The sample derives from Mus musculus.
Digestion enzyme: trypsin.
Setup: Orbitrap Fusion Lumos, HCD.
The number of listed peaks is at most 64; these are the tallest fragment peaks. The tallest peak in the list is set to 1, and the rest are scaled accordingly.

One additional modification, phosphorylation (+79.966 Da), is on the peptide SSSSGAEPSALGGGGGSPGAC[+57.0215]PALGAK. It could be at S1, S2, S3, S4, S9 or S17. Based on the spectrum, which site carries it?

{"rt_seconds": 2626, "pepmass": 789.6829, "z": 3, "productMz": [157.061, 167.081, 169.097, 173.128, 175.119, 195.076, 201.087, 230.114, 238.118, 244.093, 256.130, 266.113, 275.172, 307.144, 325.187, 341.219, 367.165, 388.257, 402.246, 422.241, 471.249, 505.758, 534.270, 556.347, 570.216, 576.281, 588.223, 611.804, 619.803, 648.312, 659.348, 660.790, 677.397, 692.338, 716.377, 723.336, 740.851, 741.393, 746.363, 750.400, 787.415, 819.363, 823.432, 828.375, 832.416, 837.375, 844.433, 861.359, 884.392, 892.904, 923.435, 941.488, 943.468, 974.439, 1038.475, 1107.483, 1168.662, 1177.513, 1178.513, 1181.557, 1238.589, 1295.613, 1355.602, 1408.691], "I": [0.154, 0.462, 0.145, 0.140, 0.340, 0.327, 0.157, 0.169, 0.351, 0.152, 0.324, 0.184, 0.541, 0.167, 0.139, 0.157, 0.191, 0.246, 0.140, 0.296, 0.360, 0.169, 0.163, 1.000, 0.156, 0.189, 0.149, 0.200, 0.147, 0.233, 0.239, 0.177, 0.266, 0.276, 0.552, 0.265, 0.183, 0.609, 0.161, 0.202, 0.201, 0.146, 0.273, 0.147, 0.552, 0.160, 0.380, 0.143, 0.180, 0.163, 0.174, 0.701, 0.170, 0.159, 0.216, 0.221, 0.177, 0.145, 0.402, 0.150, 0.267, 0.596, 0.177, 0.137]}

Compatible with b(10) at 861.359 and b(11) at 974.439: S17. Not compatible: S9. The evidence from b(10) at 861.359 and b(11) at 974.439 fits S17 and not S4. What is seen for b(10) at 861.359 and b(11) at 974.439 fits S17 and does not fit S3. With the modification at S17, the peptide reads SSSSGAEPSALGGGGGS[+79.9663]PGAC[+57.0215]PALGAK.

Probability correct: 99%
Peak assignments:
275.172 y(3)
388.257 y(4)
556.347 y(6)
716.377 y(7)
787.415 y(8)
844.433 y(9)
941.488 y(10)
471.249 y(10) 2+
861.359 b(10)
974.439 b(11)
505.758 y(11)-H3PO4 2+
534.270 y(12)-H3PO4 2+
1238.589 y(15)-H3PO4
619.803 y(15)-H3PO4 2+
1295.613 y(16)-H3PO4
648.312 y(16)-H3PO4 2+
1408.691 y(17)-H3PO4
832.416 y(20)-H3PO4 2+
157.061 b(2)-H2O
244.093 b(3)-H2O
588.223 b(7)-H2O
169.097 int. PA
201.087 int. AE
238.118 int. PSA-H2O
256.130 int. PSA